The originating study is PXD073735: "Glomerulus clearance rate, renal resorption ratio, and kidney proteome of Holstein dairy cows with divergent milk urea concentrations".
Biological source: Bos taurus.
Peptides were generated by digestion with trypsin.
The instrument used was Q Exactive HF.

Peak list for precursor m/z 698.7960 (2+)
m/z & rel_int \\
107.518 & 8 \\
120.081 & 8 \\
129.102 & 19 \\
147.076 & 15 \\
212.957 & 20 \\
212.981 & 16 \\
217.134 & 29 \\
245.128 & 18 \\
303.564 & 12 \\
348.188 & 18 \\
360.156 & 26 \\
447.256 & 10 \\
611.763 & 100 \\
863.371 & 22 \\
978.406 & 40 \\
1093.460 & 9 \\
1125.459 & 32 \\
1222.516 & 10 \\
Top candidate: SSPFDGDEDVSNK
Chance of being right: 99%
Lower-ranked matches: none
PTMs: none; Elemental formula: C57H85N15O26; Error: -1.1 ppm; Bonds covered: 6 of 12; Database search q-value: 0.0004; Species: Bos taurus; Observed mass: 1395.577 Da; Stretches of unproven order: G6-D9, S11-K13
Annotation:
348.188: y3
447.256: y4
863.371: y8
978.406: y9
1125.459: y10
1222.516: y11
611.763: y11(2+)
129.102: y1-H2O
147.076: a2
217.134: internal PF-CO
245.128: internal PF
360.156: internal PFD
120.081: immonium F